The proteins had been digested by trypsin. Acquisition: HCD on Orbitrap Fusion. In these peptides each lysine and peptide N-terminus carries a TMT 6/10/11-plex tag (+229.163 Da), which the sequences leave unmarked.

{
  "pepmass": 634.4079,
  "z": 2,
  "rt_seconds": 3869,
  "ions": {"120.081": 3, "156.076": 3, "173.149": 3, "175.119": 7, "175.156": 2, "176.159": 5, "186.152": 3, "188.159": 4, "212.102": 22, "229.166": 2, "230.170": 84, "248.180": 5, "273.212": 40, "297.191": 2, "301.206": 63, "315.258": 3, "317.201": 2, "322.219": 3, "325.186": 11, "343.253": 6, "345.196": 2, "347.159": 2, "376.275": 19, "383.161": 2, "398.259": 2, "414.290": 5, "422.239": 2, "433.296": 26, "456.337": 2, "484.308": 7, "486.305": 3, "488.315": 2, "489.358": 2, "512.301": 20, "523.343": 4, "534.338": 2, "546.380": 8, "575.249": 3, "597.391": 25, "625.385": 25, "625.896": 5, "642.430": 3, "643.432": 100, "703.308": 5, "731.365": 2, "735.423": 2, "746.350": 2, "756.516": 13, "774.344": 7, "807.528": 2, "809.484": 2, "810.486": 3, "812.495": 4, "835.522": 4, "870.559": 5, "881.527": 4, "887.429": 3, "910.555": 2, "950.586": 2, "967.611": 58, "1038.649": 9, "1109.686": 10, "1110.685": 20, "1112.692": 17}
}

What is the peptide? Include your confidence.
APNLPLGK, firm, 99%

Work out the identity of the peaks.
PN internal: 212.102
whole tag: 230.170
a1: 273.212
b1: 301.206
y4^2+: 322.219
PNL internal: 325.186
y1: 376.275
b2: 398.259
PNLP internal: 422.239
y2: 433.296
y7^2+: 484.308
b3: 512.301
y3: 546.380
a4: 597.391
b4: 625.385
p-NH3^2+: 625.896
y4: 643.432
y5: 756.516
a6: 807.528
b6: 835.522
y6: 870.559
y7-NH3: 950.586
y7: 967.611

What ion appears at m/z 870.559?
m/z 870.559: y6, the last 6 residues (NLPLGK), charge 1+.